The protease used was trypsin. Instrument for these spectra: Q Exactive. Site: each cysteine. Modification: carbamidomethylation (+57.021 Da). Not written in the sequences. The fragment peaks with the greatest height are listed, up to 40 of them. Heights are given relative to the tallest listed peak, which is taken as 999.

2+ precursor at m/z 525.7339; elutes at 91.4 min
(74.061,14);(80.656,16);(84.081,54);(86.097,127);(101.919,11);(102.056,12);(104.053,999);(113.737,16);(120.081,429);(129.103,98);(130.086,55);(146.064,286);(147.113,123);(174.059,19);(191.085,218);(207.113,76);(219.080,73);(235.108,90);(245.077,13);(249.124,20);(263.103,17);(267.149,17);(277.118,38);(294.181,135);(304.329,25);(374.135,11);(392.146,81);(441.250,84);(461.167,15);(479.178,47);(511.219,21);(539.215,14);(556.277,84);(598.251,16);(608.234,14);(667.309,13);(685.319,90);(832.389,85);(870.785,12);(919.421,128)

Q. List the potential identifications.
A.
1. MSFEDFFK (prob. 0.99)

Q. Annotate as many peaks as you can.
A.
ion	m/z
imm K-17	84.081
imm E	102.056
imm M	104.053
imm F	120.081
y1-18	129.103
y1-17	130.086
y1	147.113
a2	191.085
internal-SF-28	207.113
b2	219.080
internal-SF	235.108
internal-ED	245.077
internal-FE-28	249.124
internal-DF	263.103
internal-FE	277.118
y2	294.181
internal-FED-18	374.135
internal-FED	392.146
y3	441.250
internal-SFED	479.178
internal-FEDF	539.215
y4	556.277
y5-18	667.309
y5	685.319
y6	832.389
y7	919.421